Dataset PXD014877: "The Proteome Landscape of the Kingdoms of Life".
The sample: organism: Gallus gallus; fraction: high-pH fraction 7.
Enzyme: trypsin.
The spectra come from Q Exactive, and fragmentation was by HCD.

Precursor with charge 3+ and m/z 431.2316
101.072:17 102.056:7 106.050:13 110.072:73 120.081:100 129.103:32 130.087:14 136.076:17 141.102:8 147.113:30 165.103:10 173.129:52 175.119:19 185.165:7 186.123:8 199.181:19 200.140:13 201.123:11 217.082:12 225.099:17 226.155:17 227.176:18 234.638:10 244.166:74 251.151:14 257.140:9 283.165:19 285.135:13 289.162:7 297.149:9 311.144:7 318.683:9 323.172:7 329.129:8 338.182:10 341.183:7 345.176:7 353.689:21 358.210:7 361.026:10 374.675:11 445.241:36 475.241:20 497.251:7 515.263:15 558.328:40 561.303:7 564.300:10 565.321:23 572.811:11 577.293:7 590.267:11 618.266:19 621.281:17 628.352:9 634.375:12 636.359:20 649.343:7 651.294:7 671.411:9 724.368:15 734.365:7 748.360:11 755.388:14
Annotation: {"y1": 147.11, "y2": 244.17, "y3": 358.21, "y4": 445.24, "y5": 558.33, "y6": 671.41, "y9^2": 572.81, "b4": 621.28, "b4^2": 311.14, "b5": 734.37, "y1-18": 129.10, "y1-17": 130.09, "y2-18": 226.16, "y3-17": 341.18, "y9-17^2": 564.30, "imm Q": 101.07, "imm F": 120.08}
Sequence: FC[Carbamidomethyl]K[Carbamidomethyl]QILSNPK
Conf.: favoured, 70%